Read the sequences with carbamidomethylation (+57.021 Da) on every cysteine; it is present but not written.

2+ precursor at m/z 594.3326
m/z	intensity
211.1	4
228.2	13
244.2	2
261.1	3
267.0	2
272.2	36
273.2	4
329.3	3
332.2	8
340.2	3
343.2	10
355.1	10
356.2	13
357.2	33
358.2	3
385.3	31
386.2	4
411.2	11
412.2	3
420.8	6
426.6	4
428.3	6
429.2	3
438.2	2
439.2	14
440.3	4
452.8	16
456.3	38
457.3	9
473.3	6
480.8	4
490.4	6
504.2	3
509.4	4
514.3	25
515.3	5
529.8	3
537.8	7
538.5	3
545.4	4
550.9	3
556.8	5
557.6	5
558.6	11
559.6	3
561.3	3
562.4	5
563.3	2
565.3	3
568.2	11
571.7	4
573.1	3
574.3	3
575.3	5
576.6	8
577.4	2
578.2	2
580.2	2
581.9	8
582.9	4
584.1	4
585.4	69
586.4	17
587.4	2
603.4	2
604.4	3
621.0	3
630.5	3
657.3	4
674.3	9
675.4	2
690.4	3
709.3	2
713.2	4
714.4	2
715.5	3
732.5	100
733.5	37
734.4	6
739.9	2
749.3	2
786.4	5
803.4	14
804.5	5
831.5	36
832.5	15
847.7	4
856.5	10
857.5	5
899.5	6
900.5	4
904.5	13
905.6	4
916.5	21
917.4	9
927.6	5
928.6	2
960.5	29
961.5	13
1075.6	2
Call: INEVFAEIPR
Confidence: 99%
Formula: C54H86N14O16
Monoisotopic mass: 1186.6346 Da
Precursor error: +13.5 ppm
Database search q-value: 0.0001
Neutral mass: 1186.651 Da
Peak assignments:
b2-NH3: 211.1
b2: 228.2
y2: 272.2
a3: 329.3
b3-NH3: 340.2
b3: 357.2
b3 iso1: 358.2
y3: 385.3
y3 iso1: 386.2
a4: 428.3
b4-H2O: 438.2
b4-NH3: 439.2
b4-NH3 iso1: 440.3
b4: 456.3
b4 iso1: 457.3
y4: 514.3
y4 iso1: 515.3
b5: 603.4
b6-NH3: 657.3
b6: 674.3
b6 iso1: 675.4
y6: 732.5
y6 iso1: 733.5
b7-NH3: 786.4
b7: 803.4
b7 iso1: 804.5
y7: 831.5
y7 iso1: 832.5
b8-NH3: 899.5
b8-NH3 iso1: 900.5
b8: 916.5
b8 iso1: 917.4
y8: 960.5
y8 iso1: 961.5

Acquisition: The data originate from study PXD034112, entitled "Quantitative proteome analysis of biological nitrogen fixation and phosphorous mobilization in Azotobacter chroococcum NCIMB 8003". Label-free quantitative proteomics of the free-living diazotroph Azotobacter chroococcum grown under nitrogen-fixing (diazotrophic) and/or phosphorus-mobilizing conditions. Cells were sampled at matched growth and consumption rates to compare proteome changes between conditions. The dataset was later reanalysed to test how statistical methods affect functional enrichment. Sample details: organism: Azotobacter chroococcum; strain: NCIMB 8003; material: cells. Protease used: trypsin. The measurements used Orbitrap Fusion as the mass spectrometer and CID for fragmentation. Fragments were measured at unit resolution, so match them within 0.5 m/z.